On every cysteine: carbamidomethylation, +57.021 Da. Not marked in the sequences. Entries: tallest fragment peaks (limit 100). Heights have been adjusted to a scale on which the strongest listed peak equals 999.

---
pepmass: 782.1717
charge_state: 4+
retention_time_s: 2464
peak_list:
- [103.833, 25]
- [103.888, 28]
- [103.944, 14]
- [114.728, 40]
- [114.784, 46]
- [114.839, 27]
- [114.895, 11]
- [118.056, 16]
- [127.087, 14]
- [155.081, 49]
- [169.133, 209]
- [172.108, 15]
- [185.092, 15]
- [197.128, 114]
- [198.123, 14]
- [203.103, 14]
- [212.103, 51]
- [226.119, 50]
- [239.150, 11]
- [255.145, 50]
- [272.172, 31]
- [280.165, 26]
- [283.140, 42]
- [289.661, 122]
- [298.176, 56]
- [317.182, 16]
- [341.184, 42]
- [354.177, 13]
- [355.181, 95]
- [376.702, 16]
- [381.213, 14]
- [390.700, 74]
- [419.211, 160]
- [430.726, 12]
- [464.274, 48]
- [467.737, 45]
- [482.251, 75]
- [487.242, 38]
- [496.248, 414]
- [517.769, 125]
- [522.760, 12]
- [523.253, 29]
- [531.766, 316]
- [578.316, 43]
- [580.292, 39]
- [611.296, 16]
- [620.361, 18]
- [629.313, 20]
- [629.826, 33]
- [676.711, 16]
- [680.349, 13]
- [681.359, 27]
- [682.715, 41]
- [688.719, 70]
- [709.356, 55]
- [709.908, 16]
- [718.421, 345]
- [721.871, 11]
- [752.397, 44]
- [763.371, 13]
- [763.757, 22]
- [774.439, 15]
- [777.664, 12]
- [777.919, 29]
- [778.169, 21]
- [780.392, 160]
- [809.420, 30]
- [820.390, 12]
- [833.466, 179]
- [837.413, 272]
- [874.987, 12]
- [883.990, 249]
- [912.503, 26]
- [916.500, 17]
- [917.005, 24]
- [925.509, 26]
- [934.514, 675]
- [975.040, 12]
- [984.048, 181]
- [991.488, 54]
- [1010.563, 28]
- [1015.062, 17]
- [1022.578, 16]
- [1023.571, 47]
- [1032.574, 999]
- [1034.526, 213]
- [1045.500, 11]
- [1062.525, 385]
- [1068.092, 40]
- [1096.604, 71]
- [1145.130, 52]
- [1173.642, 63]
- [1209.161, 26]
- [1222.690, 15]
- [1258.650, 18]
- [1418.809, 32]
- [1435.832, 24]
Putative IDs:
1. VRAHNMAGPGAPVTTTEPVTVQEILQRPR - confident, 99%
PTMs: none | Molecular formula: C134H225N43O41S | Theoretical neutral mass: 3124.6564 Da | Mass error: +0.4 ppm | Matched intensity: 90% | Backbone bonds with an ion: 15 of 28 | Observed mass: 3124.658 Da | Residues whose order the peaks leave open: V1-H4, T16-E17, P18-V19, T20-R27, P28-R29
Fragment matches:
| m/z | ion |
|---|---|
| 127.087 | internal-GP-CO |
| 155.081 | internal-GP |
| 169.133 | internal-PV-CO |
| 185.092 | internal-TT-H2O |
| 197.128 | internal-PV |
| 203.103 | internal-TT |
| 212.103 | internal-GPG |
| 226.119 | internal-AGP |
| 239.150 | b2-NH3 |
| 255.145 | y2-NH3 |
| 272.172 | y2 |
| 280.165 | internal-PVT-H2O |
| 283.140 | internal-AGPG |
| 289.661 | b5^2+ |
| 298.176 | internal-PVT |
| 355.181 | b6^2+ |
| 390.700 | b7^2+ |
| 419.211 | b8^2+ |
| 464.274 | b4 |
| 467.737 | b9^2+ |
| 487.242 | b10-H2O^2+ |
| 496.248 | b10^2+ |
| 522.760 | b11-H2O^2+ |
| 523.253 | b11-NH3^2+ |
| 531.766 | b11^2+ |
| 578.316 | b5 |
| 580.292 | b12^2+ |
| 620.361 | y10^2+ |
| 629.313 | internal-PVTTTE |
| 629.826 | b13^2+ |
| 680.349 | b14^2+ |
| 681.359 | a6 |
| 688.719 | y18^3+ |
| 709.356 | b6 |
| 709.908 | y12-NH3^2+ |
| 718.421 | y12^2+ |
| 721.871 | b15-H2O^2+ |
| 752.397 | a7 |
| 763.371 | b7-NH3 |
| 763.757 | y21^3+ |
| 777.664 | precursor-H2O^4+ |
| 777.919 | precursor-NH3^4+ |
| 778.169 | precursor-NH3^4+ isotope |
| 780.392 | b7 |
| 809.420 | a8 |
| 820.390 | b8-NH3 |
| 833.466 | y14^2+ |
| 837.413 | b8 |
| 874.987 | y15-H2O^2+ |
| 883.990 | y15^2+ |
| 925.509 | y16-H2O^2+ |
| 934.514 | y16^2+ |
| 975.040 | y17-H2O^2+ |
| 984.048 | y17^2+ |
| 991.488 | b10 |
| 1022.578 | y8-NH3 |
| 1023.571 | y18-H2O^2+ |
| 1032.574 | y18^2+ |
| 1034.526 | a11 |
| 1045.500 | b11-NH3 |
| 1062.525 | b11 |
| 1068.092 | y19^2+ |
| 1096.604 | y20^2+ |
| 1145.130 | y21^2+ |
| 1173.642 | y22^2+ |
| 1209.161 | y23^2+ |
| 1222.690 | y10-NH3 |
| 1258.650 | b13 |
| 1418.809 | y12-NH3 |
| 1435.832 | y12 |

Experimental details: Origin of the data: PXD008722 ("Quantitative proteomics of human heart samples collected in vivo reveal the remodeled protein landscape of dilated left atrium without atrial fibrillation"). Sampled organism(s): Homo sapiens. Experimental condition: material: right atrium biopsy; clinical group: mitral valve regurgitation; fraction: 5. The protein sample was treated with trypsin for digestion. The measurements used Q Exactive as the mass spectrometer and HCD for fragmentation.